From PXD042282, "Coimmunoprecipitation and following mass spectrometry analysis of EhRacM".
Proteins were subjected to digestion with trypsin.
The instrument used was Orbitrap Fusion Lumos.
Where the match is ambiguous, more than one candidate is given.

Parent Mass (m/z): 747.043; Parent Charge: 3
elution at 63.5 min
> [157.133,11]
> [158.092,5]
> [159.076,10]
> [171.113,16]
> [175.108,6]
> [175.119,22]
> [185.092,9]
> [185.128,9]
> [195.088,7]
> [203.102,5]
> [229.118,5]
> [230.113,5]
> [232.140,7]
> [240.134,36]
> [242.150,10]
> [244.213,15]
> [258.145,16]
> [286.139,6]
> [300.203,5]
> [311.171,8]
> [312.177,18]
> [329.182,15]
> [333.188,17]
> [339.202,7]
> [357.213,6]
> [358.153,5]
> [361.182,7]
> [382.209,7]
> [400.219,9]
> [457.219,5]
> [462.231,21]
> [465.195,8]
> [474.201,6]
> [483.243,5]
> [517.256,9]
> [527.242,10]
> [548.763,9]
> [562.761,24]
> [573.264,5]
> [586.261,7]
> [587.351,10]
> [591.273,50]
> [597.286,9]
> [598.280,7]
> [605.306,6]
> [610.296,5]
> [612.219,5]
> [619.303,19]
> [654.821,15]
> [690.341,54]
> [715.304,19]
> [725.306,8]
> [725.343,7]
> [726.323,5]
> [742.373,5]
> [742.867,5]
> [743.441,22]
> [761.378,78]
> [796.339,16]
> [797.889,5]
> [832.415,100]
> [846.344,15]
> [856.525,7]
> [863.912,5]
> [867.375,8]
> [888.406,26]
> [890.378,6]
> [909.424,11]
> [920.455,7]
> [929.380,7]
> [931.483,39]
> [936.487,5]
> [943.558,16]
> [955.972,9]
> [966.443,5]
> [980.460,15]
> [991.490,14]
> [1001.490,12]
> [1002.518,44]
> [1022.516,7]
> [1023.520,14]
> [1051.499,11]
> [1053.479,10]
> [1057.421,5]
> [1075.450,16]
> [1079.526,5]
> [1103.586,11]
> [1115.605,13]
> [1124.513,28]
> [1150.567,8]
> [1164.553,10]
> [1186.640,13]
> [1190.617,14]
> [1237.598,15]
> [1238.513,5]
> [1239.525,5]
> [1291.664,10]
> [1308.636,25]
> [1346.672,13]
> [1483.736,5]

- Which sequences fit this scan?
  ASVAALDQHC[Carbamidomethyl]ALAVAAVEETGR (very strong)

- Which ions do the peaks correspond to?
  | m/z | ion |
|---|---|
| 157.133 | internal AL-CO |
| 158.092 | y1-NH3 |
| 159.076 | b2 |
| 171.113 | internal VA |
| 175.119 | y1 |
| 185.128 | internal AL |
| 229.118 | internal LD |
| 232.140 | y2 |
| 240.134 | b3-H2O |
| 242.150 | internal VAA |
| 258.145 | b3 |
| 311.171 | b4-H2O |
| 329.182 | b4 |
| 333.188 | y3 |
| 382.209 | b5-H2O |
| 400.219 | b5 |
| 462.231 | y4 |
| 527.242 | b10^2 |
| 562.761 | b11^2 |
| 573.264 | y5-H2O |
| 591.273 | y5 |
| 610.296 | b12-H2O^2 |
| 619.303 | b12^2 |
| 654.821 | b13^2 |
| 690.341 | y6 |
| 742.373 | y14^2 |
| 761.378 | y7 |
| 797.889 | y15-NH3^2 |
| 832.415 | y8 |
| 863.912 | y16^2 |
| 920.455 | y17^2 |
| 931.483 | y9 |
| 955.972 | y18^2 |
| 991.490 | y19^2 |
| 1002.518 | y10 |
| 1053.479 | b10 |
| 1115.605 | y11 |
| 1124.513 | b11 |
| 1186.640 | y12 |
| 1237.598 | b12 |
| 1308.636 | b13 |
| 1346.672 | y13 |
| 1483.736 | y14 |

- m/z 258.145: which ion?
  At m/z 258.145 the ion is b3, which denotes the first 3 residues (ASV), charge 1+.

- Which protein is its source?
  alcohol dehydrogenase (EHI_024240, B1N387), residues 44 to 65.

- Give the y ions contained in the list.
  y1, y2, y3, y4, y5, y6, y7, y8, y9, y10, y11, y12, y13, y14, y16, y17, y18 and y19.

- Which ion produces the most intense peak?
  For m/z 832.415, the assignment is y8: the last 8 residues (AAVEETGR), charge 1+.